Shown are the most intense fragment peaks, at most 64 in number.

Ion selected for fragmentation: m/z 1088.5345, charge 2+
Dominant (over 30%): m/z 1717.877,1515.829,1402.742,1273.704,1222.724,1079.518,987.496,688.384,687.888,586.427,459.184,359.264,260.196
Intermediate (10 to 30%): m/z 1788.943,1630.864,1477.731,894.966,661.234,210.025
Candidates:
1. SDGQASDLESEQEVDKVVLK [0.99]
Molecular formula: C90H150N24O38; Calculated mass: 2175.0543 Da; Intensity explained: 75%; Backbone bonds with an ion: 10 of 19; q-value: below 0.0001; Species: Pseudomonas putida; Neutral mass: 2175.054 Da
Ion assignments: y2 260.20; y3 359.26; y5 586.43; y11 1273.70; y12 1402.74; y13 1515.83; y14 1630.86; y15 1717.88; y16 1788.94; y16++ 894.97; y18++ 987.50; b5 459.18; b7 661.23; prec-H2O++ 1079.52

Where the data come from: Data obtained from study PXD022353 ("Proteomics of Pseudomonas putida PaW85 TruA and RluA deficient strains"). Sample organism: Pseudomonas putida KT2440. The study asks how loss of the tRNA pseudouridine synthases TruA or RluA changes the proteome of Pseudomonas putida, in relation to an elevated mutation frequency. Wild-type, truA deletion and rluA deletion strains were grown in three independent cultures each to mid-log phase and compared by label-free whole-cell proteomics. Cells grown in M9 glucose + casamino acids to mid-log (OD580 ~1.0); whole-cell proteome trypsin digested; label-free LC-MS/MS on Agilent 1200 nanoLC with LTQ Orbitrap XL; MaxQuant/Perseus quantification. Conditions of this sample: strain: PaW85 (KT2440 isogenic); material: whole cells; genotype: wild type; medium: M9 glucose + casamino acids; time: mid-log phase. Digestion enzyme: trypsin. The data come from LTQ Orbitrap XL.